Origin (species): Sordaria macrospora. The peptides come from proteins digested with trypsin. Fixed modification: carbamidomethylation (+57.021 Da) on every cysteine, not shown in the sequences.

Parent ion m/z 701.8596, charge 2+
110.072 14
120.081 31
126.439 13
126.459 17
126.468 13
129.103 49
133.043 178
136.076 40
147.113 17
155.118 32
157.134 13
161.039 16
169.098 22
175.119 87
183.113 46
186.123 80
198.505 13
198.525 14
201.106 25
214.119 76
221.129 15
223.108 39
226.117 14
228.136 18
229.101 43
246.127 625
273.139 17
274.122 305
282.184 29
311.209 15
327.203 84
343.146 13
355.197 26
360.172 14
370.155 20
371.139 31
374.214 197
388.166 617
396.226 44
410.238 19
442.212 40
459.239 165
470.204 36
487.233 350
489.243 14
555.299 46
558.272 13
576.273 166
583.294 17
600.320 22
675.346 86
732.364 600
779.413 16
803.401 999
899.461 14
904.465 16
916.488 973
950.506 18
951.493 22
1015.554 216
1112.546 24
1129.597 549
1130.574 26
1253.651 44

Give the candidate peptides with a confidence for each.
CINVIAGVSDQAR
ID confidence: very strong
Runners-up: nothing close

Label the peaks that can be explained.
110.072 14 ?
120.081 31 ?
126.439 13 ?
126.459 17 ?
126.468 13 ?
129.103 49 ?
133.043 178 a1
136.076 40 ?
147.113 17 ?
155.118 32 ?
157.134 13 ?
161.039 16 ?
169.098 22 ?
175.119 87 y1
183.113 46 ?
186.123 80 internal NV-CO
198.505 13 ?
198.525 14 ?
201.106 25 ?
214.119 76 internal NV
221.129 15 ?
223.108 39 ?
226.117 14 ?
228.136 18 internal IN
229.101 43 ?
246.127 625 a2
273.139 17 ?
274.122 305 b2
282.184 29 ?
311.209 15 ?
327.203 84 internal INV
343.146 13 ?
355.197 26 ?
360.172 14 a3
370.155 20 b3-H2O
371.139 31 b3-NH3
374.214 197 y3
388.166 617 b3
396.226 44 ?
410.238 19 ?
442.212 40 ?
459.239 165 a4
470.204 36 b4-NH3
487.233 350 b4
489.243 14 y4
555.299 46 ?
558.272 13 ?
576.273 166 y5
583.294 17 b5-NH3
600.320 22 b5
675.346 86 y6
732.364 600 y7
779.413 16 ?
803.401 999 y8
899.461 14 y9-NH3
904.465 16 ?
916.488 973 y9
950.506 18 ?
951.493 22 ?
1015.554 216 y10
1112.546 24 ?
1129.597 549 y11
1130.574 26 ?
1253.651 44 ?

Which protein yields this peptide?
Uncharacterized protein (SMACR_05922, A0A8S9A0C2), residues 744 to 756.